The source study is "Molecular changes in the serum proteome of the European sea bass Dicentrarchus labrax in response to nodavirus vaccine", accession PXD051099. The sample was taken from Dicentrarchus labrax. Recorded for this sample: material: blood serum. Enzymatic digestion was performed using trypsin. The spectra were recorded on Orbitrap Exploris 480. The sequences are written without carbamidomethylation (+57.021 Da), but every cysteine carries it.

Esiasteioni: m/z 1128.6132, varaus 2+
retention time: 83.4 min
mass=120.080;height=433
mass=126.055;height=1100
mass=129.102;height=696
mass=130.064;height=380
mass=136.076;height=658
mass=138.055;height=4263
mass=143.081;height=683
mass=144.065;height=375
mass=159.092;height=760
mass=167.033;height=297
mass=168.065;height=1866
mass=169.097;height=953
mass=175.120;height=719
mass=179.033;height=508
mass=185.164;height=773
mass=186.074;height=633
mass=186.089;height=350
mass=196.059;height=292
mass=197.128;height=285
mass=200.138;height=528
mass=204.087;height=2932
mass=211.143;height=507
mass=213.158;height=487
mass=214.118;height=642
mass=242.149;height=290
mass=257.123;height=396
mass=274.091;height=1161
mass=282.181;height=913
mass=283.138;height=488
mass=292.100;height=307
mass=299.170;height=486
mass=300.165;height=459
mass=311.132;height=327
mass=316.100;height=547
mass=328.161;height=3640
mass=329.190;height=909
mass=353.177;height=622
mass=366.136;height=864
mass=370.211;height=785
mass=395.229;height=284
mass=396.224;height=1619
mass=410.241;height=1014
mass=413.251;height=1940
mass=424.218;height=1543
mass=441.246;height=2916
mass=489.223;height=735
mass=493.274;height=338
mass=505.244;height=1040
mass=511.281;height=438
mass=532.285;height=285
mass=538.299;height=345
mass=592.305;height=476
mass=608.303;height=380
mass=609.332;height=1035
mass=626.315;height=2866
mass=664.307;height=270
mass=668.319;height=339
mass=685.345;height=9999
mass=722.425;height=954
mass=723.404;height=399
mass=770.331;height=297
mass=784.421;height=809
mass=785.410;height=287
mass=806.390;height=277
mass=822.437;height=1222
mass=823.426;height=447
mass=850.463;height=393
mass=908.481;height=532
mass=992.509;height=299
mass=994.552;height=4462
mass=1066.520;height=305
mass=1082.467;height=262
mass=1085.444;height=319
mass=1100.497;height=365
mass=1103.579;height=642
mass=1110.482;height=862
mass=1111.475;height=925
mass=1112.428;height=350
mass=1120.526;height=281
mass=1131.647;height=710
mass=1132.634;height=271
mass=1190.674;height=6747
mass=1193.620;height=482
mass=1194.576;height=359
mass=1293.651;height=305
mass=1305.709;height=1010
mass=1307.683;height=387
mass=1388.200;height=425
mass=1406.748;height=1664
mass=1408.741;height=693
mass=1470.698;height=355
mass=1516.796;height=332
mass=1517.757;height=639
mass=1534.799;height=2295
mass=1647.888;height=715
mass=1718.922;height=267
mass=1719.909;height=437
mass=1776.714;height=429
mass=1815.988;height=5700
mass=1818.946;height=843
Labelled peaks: 143.081 (b2) | 169.097 (internal PA) | 175.120 (y1) | 185.164 (internal LV-CO) | 186.089 (internal AN) | 197.128 (internal PV) | 211.143 (internal IP) | 213.158 (internal LV) | 214.118 (b3) | 242.149 (internal IQ) | 257.123 (internal AAN) | 282.181 (internal IPA) | 299.170 (internal ANI) | 300.165 (a4) | 311.132 (b4-NH3) | 328.161 (b4) | 329.190 (y3) | 370.211 (internal AANI) | 396.224 (internal ANIP) | 410.241 (internal PAIQ) | 413.251 (a5) | 424.218 (b5-NH3) | 441.246 (b5) | 489.223 (y4) | 538.299 (b6) | 592.305 (b7-NH3) | 609.332 (b7) | 626.315 (internal PAIQTD) | 668.319 (y6-NH3) | 685.345 (y6) | 722.425 (b8) | 784.421 (y7) | 908.481 (y17(2+)) | 994.552 (y9) | 1190.674 (y11) | 1305.709 (y12) | 1406.748 (y13) | 1516.796 (y14-H2O) | 1517.757 (y14-NH3) | 1534.799 (y14) | 1647.888 (y15) | 1718.922 (y16) | 1815.988 (y17)
Proposed sequence: AAANIPAIQTDPVPLVPVCPGR - firm, 99%
Chemical formula: C100H166N28O29S
Bond coverage: 16 of 21
Protein: Cystatin fetuin-A-type domain-containing protein (A0A8C4HHJ3)
Organism: Dicentrarchus labrax
Specificity: one end was not made by the enzyme